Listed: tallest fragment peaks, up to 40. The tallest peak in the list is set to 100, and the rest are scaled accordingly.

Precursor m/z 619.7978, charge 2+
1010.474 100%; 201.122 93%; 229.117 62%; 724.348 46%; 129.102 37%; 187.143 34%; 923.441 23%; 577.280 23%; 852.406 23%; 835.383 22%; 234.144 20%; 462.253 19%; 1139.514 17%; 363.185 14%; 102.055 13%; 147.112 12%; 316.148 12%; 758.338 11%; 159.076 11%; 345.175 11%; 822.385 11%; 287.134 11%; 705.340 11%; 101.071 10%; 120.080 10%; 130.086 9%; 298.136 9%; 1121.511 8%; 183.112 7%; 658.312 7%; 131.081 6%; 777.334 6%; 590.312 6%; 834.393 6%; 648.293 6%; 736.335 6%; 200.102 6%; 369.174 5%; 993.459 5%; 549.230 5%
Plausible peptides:
#1 VESAQFDVESK - secure
Modifications: none; Mass error: -1.3 ppm; Bonds covered: 10 of 10; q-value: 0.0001; Observed mass: 1237.581 Da; Residues whose order the peaks leave open: none
Peaks accounted for: 101.071 Q immonium | 102.055 E immonium | 120.080 F immonium | 129.102 y1-H2O | 130.086 y1-NH3 | 131.081 internal SA-CO | 147.112 y1 | 159.076 internal SA | 200.102 internal AQ | 201.122 a2 | 229.117 b2 | 234.144 y2 | 287.134 internal SAQ | 298.136 b3-H2O | 316.148 b3 | 345.175 y3-H2O | 363.185 y3 | 369.174 b4-H2O | 462.253 y4 | 577.280 y5 | 724.348 y6 | 777.334 b7 | 834.393 y7-H2O | 835.383 y7-NH3 | 852.406 y7 | 923.441 y8 | 1010.474 y9 | 1121.511 y10-H2O | 1139.514 y10

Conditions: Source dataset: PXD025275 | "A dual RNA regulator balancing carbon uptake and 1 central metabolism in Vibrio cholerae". Biological source: Vibrio cholerae O1 biovar El Tor str. N16961. Experimental condition: material: cell lysate immunoprecipitate; genotype: wild type with SPA-tagged vcdP over-expression plasmid; treatment: anti-FLAG pull-down; medium: LB; time: mid-log phase. Protease for the digest: trypsin. Instrument used: Q Exactive Plus. Fragmentation used: HCD.